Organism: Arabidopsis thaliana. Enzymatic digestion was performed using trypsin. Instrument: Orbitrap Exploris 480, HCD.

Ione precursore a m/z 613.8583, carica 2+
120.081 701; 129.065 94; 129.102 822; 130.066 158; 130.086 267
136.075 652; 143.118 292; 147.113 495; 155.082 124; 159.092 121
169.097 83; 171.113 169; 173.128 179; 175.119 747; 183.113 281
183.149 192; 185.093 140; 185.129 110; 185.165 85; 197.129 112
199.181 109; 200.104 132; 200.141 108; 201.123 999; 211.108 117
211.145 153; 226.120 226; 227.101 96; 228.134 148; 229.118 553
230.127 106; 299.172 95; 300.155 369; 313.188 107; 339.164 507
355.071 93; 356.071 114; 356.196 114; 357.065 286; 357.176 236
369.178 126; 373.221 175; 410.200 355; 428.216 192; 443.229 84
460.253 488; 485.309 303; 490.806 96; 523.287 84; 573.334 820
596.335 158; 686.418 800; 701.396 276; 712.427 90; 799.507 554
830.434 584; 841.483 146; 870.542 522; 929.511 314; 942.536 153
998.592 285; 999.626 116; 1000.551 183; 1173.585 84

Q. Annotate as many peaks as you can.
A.
y1: 175.119
y3: 373.221
y4: 460.253
y5: 573.334
y6: 686.418
y7: 799.507
y8: 870.542
y9: 998.592
b2: 229.118
b3: 357.176
b4: 428.216
y3-17: 356.196
y4-17: 443.229
y9-18^2: 490.806
b2-18: 211.108
b3-18: 339.164
b4-18: 410.200
b5-18: 523.287
a2: 201.123
SP internal: 185.093
AL internal: 185.129
QA internal: 200.104
VQ-28 internal: 200.141
VQ internal: 228.134
VQA internal: 299.172
QAL internal: 313.188

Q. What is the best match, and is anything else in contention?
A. EVQALILSPTR (0.99)

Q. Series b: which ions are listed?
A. b2, b3 and b4.